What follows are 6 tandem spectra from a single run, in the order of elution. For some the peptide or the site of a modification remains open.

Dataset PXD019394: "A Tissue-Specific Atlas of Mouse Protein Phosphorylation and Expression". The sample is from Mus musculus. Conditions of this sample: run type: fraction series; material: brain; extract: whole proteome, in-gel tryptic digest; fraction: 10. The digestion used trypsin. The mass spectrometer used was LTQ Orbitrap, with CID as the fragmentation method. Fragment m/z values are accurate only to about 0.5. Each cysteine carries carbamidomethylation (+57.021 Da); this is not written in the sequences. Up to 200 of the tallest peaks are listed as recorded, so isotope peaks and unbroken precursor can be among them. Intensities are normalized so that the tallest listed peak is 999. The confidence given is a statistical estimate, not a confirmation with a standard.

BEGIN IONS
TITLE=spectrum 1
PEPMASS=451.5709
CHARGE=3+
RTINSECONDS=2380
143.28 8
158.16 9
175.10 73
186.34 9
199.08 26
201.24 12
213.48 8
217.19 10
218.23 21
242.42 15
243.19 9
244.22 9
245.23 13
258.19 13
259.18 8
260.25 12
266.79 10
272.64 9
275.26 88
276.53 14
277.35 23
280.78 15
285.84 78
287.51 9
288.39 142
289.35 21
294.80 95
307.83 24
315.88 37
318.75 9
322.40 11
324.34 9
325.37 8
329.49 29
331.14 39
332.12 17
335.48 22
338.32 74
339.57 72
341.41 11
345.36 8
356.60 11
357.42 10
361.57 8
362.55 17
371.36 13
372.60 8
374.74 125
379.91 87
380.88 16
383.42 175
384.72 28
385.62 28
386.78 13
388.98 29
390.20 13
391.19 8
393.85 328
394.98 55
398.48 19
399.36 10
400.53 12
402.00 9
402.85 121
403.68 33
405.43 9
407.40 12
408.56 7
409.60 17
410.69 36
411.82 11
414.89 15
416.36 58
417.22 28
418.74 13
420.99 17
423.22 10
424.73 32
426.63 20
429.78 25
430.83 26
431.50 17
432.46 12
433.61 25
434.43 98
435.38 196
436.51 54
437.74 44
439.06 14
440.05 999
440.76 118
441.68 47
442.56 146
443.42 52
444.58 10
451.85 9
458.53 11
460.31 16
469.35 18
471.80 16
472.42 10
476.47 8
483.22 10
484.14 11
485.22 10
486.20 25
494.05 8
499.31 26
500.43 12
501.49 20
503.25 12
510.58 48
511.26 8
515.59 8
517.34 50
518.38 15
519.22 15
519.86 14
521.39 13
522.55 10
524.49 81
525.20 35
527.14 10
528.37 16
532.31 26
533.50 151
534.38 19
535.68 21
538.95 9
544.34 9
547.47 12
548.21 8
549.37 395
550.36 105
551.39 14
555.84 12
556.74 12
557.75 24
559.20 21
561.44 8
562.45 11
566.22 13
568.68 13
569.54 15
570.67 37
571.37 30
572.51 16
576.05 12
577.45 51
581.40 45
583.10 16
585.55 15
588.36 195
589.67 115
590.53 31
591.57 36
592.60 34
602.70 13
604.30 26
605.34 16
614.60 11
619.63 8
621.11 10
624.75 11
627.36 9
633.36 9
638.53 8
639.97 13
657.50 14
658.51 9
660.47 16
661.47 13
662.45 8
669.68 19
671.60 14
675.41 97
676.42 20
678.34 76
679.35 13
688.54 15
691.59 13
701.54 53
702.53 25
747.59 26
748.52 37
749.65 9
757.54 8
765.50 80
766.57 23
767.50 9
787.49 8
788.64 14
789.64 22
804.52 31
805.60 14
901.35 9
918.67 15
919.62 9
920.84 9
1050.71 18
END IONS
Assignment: K[Methyl]ICTASENFLR
ID confidence: 90%
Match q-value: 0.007
Matched peaks:
y4: 549.37
b7-H2O++: 393.85
y3: 435.38
b5: 588.36
y6++: 383.42
b9++: 533.50
y2: 288.39
b7++: 402.85
b10++: 589.67
y4 isotope: 550.36
b6: 675.41
b5++: 294.80
y4++: 275.26
b9-H2O++: 524.49
y6: 765.50
y5: 678.34
b6++: 338.32
y1: 175.10
b3: 416.36
y3 isotope: 436.51
b4: 517.34
b7: 804.52
b4-H2O: 499.31
y6 isotope: 766.57
b6 isotope: 676.42
b4 isotope: 518.38
b7 isotope: 805.60
y5 isotope: 679.35

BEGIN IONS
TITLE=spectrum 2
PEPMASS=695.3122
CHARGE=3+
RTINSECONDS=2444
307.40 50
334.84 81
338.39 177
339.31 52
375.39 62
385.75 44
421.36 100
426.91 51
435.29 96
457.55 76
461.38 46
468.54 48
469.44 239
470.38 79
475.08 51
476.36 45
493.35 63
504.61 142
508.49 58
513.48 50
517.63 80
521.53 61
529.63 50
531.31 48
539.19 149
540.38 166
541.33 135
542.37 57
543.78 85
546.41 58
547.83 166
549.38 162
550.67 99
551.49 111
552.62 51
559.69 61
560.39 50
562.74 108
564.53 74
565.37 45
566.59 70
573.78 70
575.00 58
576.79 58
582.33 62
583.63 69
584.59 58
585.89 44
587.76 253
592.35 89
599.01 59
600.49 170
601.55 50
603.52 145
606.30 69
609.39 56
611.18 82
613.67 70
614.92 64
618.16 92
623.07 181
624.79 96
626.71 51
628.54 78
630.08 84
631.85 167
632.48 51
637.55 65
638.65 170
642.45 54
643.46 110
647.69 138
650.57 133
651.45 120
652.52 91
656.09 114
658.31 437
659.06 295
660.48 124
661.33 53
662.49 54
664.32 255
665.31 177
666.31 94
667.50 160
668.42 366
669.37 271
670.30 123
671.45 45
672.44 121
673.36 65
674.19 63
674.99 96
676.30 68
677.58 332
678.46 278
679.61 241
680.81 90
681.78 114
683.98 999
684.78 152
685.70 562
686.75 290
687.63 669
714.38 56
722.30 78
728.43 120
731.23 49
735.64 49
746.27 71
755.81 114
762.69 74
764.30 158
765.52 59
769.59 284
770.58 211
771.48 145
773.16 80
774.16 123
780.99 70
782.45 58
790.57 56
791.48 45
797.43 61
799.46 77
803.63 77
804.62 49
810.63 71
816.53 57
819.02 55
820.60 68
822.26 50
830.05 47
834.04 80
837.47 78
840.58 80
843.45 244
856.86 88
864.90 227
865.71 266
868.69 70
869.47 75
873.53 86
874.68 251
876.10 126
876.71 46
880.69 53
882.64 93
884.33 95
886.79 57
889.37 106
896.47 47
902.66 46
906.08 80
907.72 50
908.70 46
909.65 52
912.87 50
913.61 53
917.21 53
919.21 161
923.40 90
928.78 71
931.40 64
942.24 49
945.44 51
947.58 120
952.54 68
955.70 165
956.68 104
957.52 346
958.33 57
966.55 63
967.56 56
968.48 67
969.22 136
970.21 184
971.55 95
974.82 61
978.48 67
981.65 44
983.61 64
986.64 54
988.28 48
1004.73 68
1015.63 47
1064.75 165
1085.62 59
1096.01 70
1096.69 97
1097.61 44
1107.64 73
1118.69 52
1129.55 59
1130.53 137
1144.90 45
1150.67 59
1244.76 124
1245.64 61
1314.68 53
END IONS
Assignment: KFVEVM[Oxidation]SEYN[Deamidated]ATQSDYR
ID confidence: 90%
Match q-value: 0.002
Matched peaks:
b11++: 658.31
y5: 668.42
y6: 769.59
b10++: 623.07
y2: 338.39
y4: 540.38
b16++ or y8: 955.70
b5: 603.52
b10: 1244.76
b13++: 773.16
y7: 840.58
b8: 966.55
b3: 375.39
b10 isotope: 1245.64
y9: 1118.69

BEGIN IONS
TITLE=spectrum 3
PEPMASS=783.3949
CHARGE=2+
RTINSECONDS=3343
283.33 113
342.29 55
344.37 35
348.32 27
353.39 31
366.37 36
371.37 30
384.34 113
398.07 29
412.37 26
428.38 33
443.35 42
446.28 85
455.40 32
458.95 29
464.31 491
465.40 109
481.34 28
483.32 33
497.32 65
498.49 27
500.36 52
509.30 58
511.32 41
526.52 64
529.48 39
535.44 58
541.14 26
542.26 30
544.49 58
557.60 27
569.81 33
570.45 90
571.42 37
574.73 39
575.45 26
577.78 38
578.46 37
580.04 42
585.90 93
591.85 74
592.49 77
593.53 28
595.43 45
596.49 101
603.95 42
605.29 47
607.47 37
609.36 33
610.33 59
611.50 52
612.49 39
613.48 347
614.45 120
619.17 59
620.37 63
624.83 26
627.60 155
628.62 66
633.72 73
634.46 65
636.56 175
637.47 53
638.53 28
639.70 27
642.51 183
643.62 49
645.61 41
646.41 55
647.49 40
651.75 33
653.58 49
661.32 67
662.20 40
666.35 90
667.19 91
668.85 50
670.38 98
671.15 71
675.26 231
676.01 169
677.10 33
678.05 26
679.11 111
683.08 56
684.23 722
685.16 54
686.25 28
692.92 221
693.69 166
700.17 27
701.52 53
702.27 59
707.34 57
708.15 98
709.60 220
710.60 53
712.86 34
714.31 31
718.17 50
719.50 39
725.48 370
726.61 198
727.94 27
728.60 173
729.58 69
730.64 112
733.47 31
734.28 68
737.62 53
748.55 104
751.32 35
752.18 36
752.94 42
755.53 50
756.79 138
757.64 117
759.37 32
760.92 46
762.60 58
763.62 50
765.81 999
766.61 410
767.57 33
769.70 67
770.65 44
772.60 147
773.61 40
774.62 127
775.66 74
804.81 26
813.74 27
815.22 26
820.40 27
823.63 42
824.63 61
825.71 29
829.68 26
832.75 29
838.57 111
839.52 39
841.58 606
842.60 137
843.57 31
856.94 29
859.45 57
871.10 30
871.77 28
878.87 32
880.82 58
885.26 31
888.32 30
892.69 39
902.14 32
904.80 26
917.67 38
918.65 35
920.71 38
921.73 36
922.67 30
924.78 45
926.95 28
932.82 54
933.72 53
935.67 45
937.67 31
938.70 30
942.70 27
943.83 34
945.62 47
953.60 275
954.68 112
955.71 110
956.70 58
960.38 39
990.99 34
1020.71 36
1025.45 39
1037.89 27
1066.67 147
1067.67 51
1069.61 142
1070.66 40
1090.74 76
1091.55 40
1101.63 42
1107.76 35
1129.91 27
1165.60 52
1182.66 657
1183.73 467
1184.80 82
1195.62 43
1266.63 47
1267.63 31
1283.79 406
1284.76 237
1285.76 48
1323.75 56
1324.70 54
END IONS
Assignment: NKQELDINNITTY
ID confidence: 99%
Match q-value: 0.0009
Matched peaks:
b10: 1182.66
b7: 841.58
b10 isotope: 1183.73
b11: 1283.79
y6: 725.48
b5: 613.48
y8: 953.60
b11 isotope: 1284.76
b11++: 642.51
b6: 728.60
y9: 1066.67
b9: 1069.61
b7 isotope: 842.60
prec-H2O++: 774.62
b5 isotope: 614.45
y2: 283.33
y3: 384.34
y8 isotope: 954.68
y7: 838.57
b5-NH3: 596.49
b6 isotope: 729.58
y4: 497.32
y11: 1323.75
y11 isotope: 1324.70
b4: 500.36
y9 isotope: 1067.67
b5-H2O: 595.43
b9 isotope: 1070.66
y7 isotope: 839.52
b4-NH3: 483.32
b3: 371.37
y4 isotope: 498.49

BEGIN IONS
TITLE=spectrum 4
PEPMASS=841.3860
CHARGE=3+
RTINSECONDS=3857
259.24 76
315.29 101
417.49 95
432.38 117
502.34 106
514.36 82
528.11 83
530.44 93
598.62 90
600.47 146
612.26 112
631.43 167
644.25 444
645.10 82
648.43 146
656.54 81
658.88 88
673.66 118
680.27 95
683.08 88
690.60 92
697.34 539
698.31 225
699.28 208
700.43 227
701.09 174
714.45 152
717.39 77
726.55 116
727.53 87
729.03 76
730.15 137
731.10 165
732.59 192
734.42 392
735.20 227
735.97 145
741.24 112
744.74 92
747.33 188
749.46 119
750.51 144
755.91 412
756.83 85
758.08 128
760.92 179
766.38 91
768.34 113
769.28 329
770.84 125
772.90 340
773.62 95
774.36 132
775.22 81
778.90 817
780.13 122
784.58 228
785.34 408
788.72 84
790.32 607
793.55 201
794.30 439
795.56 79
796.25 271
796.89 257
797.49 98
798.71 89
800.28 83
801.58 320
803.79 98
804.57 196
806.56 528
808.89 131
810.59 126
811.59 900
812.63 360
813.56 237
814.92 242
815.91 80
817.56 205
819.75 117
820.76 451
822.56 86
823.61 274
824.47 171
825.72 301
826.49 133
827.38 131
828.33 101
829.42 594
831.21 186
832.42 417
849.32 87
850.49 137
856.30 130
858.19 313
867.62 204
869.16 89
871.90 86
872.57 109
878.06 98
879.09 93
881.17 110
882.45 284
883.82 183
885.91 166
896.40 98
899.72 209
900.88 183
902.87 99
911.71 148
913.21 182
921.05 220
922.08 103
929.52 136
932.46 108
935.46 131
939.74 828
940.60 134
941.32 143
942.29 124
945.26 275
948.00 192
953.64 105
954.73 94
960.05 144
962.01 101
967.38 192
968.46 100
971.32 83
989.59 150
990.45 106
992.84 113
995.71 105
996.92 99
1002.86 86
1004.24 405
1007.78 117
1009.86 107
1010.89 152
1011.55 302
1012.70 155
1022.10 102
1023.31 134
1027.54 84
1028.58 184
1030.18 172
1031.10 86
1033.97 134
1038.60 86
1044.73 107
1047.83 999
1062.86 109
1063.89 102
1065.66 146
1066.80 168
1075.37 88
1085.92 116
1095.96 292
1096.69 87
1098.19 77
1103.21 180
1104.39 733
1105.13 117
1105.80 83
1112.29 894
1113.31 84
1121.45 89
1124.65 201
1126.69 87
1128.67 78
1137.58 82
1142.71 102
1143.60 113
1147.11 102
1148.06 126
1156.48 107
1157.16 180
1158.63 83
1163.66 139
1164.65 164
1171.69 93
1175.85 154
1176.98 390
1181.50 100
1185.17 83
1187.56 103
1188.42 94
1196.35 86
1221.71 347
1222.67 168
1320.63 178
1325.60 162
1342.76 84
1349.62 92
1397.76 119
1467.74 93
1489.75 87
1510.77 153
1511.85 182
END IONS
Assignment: GSGLPPEGADGSGVSELEANPFYDR with an M+1 precursor
ID confidence: 90%
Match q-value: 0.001
Matched peaks:
y6 or b18-H2O++: 811.59
y21++: 1104.39
y5: 697.34
y15++ or b18++: 820.76
b17++: 755.91
y8: 1011.55
y7: 882.45
y5 isotope: 698.31
y9: 1124.65
y8 isotope: 1012.70
b17: 1510.77
b16: 1397.76
b4: 315.29
b14: 1181.50
b9: 766.38

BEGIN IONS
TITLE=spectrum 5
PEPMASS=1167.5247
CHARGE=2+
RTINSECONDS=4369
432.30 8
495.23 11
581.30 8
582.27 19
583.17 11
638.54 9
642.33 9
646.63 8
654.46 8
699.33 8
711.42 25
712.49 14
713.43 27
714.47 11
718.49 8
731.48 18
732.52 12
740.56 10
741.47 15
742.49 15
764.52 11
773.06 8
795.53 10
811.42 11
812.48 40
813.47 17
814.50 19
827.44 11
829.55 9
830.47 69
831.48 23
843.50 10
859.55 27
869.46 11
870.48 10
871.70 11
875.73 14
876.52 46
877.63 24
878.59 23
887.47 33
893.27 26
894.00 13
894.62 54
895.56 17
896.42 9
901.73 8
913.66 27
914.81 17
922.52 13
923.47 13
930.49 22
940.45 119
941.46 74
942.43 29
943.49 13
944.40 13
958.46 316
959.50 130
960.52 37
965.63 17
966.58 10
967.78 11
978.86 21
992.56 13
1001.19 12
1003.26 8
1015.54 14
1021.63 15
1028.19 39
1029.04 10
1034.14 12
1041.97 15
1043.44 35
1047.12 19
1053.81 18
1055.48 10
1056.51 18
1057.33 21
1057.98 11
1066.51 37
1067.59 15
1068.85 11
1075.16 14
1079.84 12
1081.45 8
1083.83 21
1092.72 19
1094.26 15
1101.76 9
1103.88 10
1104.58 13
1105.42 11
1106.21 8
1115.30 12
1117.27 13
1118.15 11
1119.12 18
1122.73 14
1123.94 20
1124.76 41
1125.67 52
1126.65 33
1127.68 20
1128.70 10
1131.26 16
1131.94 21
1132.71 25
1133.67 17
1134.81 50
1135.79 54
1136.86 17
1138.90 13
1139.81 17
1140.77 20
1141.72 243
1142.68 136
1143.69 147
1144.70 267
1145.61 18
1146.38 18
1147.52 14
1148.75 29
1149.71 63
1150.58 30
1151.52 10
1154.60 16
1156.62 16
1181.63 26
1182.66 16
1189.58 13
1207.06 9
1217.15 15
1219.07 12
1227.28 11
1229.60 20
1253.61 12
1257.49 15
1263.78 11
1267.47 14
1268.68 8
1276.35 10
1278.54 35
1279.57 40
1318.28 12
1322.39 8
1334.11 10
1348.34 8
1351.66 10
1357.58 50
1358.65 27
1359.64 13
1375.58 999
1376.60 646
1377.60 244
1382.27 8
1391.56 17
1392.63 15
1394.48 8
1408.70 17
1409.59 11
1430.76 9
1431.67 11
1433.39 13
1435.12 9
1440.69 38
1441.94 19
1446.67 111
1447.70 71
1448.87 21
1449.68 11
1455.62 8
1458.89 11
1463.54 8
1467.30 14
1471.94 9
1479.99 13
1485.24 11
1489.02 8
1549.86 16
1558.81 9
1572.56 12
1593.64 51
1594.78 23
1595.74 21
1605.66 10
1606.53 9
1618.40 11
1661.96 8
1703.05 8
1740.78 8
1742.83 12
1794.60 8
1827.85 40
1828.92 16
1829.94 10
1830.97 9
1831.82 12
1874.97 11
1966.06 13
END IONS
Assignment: FMVQSM[Oxidation]FAPPDTSDMEAVWK with an M+1 precursor
ID confidence: 95%
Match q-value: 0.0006
Matched peaks:
y12: 1375.58
y12 isotope: 1376.60
b8: 958.46
b8 isotope: 959.50
b8-H2O: 940.45
y13: 1446.67
y13 isotope: 1447.70
y14: 1593.64
y12-H2O: 1357.58
y16: 1827.85
y18++: 1028.19
y9: 1066.51
y11: 1278.54
b7: 887.47
y10: 1181.63
y14 isotope: 1594.78
a8: 930.49
y16 isotope: 1828.92
y10 isotope: 1182.66
y9 isotope: 1067.59

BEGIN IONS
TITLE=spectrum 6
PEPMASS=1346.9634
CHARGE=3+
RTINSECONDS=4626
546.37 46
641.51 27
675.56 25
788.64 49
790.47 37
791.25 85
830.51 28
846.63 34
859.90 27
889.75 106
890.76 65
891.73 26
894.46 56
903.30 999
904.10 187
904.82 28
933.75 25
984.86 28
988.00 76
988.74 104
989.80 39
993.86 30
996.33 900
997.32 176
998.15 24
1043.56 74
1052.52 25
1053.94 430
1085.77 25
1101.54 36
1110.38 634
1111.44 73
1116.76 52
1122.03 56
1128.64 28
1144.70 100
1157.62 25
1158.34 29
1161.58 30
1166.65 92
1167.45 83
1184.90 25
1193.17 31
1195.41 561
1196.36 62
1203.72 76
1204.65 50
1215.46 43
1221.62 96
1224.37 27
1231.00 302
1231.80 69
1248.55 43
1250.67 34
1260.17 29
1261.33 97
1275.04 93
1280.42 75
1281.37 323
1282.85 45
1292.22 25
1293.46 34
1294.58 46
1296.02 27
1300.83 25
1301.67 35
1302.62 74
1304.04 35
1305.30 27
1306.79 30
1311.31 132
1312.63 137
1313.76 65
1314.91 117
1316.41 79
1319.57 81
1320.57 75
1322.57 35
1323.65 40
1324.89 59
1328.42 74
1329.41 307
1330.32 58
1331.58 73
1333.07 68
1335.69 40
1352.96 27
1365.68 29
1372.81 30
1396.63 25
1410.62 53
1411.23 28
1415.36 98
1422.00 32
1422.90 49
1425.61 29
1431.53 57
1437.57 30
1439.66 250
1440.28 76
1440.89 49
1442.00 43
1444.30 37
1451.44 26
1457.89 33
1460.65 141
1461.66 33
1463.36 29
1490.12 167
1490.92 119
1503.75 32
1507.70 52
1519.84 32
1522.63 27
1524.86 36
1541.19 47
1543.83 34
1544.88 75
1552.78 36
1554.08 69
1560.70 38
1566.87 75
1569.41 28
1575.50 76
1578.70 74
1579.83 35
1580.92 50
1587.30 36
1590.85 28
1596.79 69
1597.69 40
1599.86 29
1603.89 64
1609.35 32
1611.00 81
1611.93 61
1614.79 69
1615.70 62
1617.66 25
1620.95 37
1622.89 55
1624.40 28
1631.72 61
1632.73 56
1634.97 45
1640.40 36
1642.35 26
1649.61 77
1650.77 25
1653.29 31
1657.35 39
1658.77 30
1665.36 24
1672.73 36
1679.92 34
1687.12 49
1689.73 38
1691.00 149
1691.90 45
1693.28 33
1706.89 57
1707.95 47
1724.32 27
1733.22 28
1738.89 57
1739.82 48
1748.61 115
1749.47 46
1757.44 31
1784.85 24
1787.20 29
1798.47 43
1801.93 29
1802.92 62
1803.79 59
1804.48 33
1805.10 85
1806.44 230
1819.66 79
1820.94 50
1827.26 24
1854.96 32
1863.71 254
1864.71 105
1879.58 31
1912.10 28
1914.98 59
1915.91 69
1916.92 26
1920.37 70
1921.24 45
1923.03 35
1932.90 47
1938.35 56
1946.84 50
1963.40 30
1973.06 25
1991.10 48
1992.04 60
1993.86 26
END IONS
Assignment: QAIDDDCNQTGQMTAGLLDWPQGTFASQ[Deamidated]VTLEGDKVK
ID confidence: 50%
Could also be: QAIDDDCNQTGQMTAGLLDWPQ[Deamidated]GTFASQVTLEGDKVK 15%; none of these 35%
The site of the modification is ambiguous.
Matched peaks, assuming the first:
y17++: 903.30
y18++: 996.33
y20++: 1110.38
y22++: 1195.41
y19++: 1053.94
y24++: 1281.37
b12-NH3: 1329.41
y23++: 1231.00
y34++: 1863.71
y27++: 1439.66
y33++: 1806.44
y28++: 1490.12
y16-H2O or y31++: 1691.00
b13-NH3: 1460.65
y32++: 1748.61
y8: 889.75
y9: 988.74
y15++: 791.25
b17: 1819.66
b15: 1649.61
b14: 1578.70
y8 isotope: 890.76
b12-NH3 isotope: 1330.32
b18: 1932.90
y5: 546.37
y9 isotope: 989.80
b14 isotope: 1579.83
b15 isotope: 1650.77